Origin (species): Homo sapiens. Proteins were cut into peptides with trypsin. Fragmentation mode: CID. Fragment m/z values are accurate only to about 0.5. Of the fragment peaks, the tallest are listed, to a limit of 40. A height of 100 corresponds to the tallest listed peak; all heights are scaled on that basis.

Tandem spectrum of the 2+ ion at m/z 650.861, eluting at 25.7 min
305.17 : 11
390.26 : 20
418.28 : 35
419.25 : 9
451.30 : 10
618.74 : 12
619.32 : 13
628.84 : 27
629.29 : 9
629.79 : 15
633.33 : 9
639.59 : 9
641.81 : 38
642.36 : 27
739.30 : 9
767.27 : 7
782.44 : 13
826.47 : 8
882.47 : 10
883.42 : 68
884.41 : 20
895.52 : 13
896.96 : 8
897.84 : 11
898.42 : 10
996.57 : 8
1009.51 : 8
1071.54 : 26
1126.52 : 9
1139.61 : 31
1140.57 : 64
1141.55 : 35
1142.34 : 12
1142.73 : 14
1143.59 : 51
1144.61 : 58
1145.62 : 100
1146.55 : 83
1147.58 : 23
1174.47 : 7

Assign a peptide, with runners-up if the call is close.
{"(+304.21)-IGSGYSGTVR": "99%"}

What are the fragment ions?
390.26 [a1+], 418.28 [b1+], 419.25 [b1+ M+1], 619.32 [b4+], 641.81 [parent-H2O++], 739.30 [y7+], 782.44 [b5+], 826.47 [y8+], 883.42 [y9+], 884.41 [y9+ M+1], 1009.51 [b8-H2O+], 1126.52 [b9+]

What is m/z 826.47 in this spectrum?
Assignment for m/z 826.47: y8+, i.e. the last 8 residues (SGYSGTVR), charge 1+.

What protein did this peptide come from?
E3 ubiquitin-protein ligase MYCBP2 (MYCBP2, O75592), residues 387 to 396.

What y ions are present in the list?
y7, y8 and y9.